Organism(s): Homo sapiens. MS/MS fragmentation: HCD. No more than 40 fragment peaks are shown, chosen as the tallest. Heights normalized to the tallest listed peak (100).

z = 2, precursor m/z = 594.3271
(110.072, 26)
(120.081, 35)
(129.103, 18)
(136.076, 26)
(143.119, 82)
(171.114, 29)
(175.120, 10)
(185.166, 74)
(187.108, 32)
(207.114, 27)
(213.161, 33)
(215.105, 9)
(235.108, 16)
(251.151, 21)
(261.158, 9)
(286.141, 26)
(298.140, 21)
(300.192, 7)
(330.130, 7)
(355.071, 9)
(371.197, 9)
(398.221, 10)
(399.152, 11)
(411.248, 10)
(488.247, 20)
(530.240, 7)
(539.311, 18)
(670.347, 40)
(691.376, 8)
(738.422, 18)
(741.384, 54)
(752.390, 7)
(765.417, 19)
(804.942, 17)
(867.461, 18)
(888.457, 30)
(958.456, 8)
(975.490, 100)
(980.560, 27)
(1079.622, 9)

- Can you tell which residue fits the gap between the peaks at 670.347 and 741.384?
  The spacing of 71.037 matches alanine (A), whose residue mass is 71.037.

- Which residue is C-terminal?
  Arginine (R)

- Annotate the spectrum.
  175.12 y1 +R
411.25 y3 +HV
539.31 y4 +Q
670.35 y5 +M
741.38 y6 +A
371.20 y6^2
888.46 y7 +F
975.49 y8 +S
488.25 y8^2
213.16 b2 +LV
300.19 b3 +S
958.46 y8-NH3
185.17 a2
187.11 internal VS
207.11 internal SF-CO
235.11 internal SF
110.07 Imm-H
120.08 Imm-F

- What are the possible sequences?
  LVSFAMQHVR [0.99]

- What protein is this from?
  DnaJ homolog subfamily C member 10 (DNAJC10, Q8IXB1), residues 225 to 234.

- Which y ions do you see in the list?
  y1, y3, y4, y5, y6, y7 and y8.

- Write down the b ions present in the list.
  b2 and b3.